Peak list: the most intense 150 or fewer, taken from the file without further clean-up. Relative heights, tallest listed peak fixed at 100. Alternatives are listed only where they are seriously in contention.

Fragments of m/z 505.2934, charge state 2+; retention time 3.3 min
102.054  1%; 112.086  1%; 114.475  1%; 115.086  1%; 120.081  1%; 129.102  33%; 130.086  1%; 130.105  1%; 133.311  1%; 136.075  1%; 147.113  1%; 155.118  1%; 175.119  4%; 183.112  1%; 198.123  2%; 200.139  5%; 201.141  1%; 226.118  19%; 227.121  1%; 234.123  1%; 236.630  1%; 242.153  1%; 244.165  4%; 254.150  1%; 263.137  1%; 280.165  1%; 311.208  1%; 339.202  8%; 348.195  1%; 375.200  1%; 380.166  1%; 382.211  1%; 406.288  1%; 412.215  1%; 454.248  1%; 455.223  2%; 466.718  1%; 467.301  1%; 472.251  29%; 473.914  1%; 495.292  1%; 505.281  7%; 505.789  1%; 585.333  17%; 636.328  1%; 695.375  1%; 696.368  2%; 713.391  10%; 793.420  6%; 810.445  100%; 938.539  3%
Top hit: AKPQIPAER (very strong, 99%)
Formula: C44H76N14O13; Theoretical neutral mass: 1008.5716 Da; Precursor mass error: +0.6 ppm; Matched intensity: 79%; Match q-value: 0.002; Neutral mass: 1008.572 Da; Order not fixed by the main ion series: A7-E8
Ion assignments: 102.054: immonium E; 112.086: immonium R-NH3; 175.119: y1; 183.112: b2-NH3; 198.123: PQ-CO internal; 200.139: b2; 201.141: b2 iso1; 226.118: PQ internal; 227.121: PQ internal iso1; 236.630: y4(2+); 280.165: b3-NH3; 339.202: PQI internal; 348.195: y6-H2O(2+); 375.200: y3; 455.223: y4-NH3; 472.251: y4; 585.333: y5; 695.375: y6-H2O; 696.368: y6-NH3; 713.391: y6; 793.420: y7-NH3; 810.445: y7; 938.539: y8

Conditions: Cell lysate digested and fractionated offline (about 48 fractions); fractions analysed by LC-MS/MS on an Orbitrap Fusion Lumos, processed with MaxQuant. Protein cleavage by trypsin. Measurements were performed with Orbitrap Fusion Lumos as the instrument.